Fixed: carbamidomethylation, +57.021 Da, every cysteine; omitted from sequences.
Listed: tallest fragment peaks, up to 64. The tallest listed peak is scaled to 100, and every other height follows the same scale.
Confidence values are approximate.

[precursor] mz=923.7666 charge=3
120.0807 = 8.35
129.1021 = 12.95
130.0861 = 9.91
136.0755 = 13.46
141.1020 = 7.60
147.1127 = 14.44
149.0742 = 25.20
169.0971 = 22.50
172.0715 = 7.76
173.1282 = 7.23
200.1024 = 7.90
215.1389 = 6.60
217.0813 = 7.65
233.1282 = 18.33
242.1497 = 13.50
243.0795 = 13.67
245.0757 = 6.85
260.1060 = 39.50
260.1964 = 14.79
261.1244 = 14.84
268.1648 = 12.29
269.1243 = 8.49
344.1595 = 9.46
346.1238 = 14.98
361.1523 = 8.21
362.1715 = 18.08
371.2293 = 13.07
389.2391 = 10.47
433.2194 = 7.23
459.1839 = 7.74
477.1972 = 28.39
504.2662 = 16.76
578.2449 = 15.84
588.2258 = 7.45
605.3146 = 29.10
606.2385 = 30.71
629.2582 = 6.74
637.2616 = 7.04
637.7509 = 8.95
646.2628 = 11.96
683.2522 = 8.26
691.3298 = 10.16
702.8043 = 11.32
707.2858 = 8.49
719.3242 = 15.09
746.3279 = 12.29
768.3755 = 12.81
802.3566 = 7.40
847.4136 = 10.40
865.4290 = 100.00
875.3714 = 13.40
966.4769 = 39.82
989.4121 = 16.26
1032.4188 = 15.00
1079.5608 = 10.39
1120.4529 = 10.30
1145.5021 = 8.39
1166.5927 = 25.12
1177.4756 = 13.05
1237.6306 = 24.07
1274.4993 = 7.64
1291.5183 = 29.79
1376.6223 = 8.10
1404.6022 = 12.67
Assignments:
147.11 → y1 +K
260.20 → y2 +L
389.24 → y3 +E
504.27 → y4 +D
605.31 → y5 +T
768.38 → y6 +Y
865.43 → y7 +P
433.22 → y7 2+
966.48 → y8 +T
1079.56 → y9 +L
1166.59 → y10 +S
1237.63 → y11 +A
260.11 → b2 +MQ
361.15 → b3 +T
746.33 → b6 +TFH
875.37 → b7 +E
989.41 → b8 +N
1120.45 → b9 +M
1177.48 → b10 +G
1291.52 → b11 +N
646.26 → b11 2+
1404.60 → b12 +L
702.80 → b12 2+
802.36 → b14 2+ +QA
129.10 → y1-H2O
130.09 → y1-NH3
371.23 → y3-H2O
847.41 → y7-H2O
243.08 → b2-NH3
1274.50 → b11-NH3
637.26 → b11-H2O 2+
637.75 → b11-NH3 2+
172.07 → internal GN
200.10 → internal QA
215.14 → internal LT
217.08 → internal TD
233.13 → internal PY-CO
242.15 → internal LQ
245.08 → internal DE
261.12 → internal PY
344.16 → internal TPY-H2O
346.12 → internal TDE
362.17 → internal TPY
477.20 → internal PYTD
606.24 → internal PYTDE
719.32 → internal PYTDEL
120.08 → immonium F
136.08 → immonium Y
Assignment: MQTTFHENMGNLQASLTPYTDELK
Match confidence: very strong
Modified residues: none; Molecular formula: C119H185N31O41S2; Calculated monoisotopic mass: 2768.2786 Da; Error: -0.2 ppm; Bonds covered: 20 of 23; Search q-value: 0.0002; Neutral mass: 2768.278 Da

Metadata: The peptides result from digestion with trypsin. Mass spectrometer used: Q Exactive.